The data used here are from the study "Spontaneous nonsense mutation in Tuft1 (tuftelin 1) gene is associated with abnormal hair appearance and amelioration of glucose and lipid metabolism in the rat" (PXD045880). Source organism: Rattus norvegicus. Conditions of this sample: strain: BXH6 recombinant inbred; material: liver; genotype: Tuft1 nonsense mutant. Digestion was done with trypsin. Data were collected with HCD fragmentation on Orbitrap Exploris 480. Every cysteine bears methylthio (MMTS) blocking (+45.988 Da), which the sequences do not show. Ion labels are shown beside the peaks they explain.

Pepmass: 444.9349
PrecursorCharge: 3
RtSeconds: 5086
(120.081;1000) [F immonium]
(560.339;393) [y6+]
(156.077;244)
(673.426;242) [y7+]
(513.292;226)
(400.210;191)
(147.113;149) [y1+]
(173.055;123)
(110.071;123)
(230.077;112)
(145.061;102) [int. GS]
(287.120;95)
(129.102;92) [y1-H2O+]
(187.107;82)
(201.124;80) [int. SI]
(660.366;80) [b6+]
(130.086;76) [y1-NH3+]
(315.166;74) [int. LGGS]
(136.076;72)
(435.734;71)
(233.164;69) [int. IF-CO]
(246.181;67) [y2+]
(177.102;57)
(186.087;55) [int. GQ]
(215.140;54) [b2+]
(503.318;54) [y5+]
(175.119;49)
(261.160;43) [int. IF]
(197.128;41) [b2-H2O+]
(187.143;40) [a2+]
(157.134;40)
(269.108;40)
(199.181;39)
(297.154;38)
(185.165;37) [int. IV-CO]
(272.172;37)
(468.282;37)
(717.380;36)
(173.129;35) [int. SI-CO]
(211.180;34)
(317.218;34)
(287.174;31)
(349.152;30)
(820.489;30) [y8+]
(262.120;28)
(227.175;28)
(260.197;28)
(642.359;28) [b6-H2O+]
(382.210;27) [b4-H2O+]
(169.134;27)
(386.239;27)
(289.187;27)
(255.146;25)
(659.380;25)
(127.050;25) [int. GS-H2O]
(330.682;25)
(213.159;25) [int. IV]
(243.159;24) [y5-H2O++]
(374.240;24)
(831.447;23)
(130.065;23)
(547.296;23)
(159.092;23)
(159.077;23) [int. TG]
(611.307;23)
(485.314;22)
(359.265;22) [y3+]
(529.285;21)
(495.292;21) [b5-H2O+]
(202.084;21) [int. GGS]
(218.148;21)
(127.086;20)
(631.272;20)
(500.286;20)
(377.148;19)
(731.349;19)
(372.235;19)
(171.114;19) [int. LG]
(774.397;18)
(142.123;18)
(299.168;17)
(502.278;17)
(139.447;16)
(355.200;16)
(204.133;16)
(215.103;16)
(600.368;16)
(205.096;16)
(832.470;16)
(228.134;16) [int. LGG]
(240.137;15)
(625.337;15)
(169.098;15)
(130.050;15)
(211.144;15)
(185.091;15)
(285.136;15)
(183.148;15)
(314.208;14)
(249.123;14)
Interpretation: LTGQIFLGGSIVK
Match confidence: 0.99
Competing matches: nothing close
Modifications: none | Calculated mass: 1331.7813 Da | Precursor error: +1.2 ppm | Precursor neutral mass: 1331.783 Da | Residues whose order the peaks leave open: L1-T2, G3-I5, G9-S10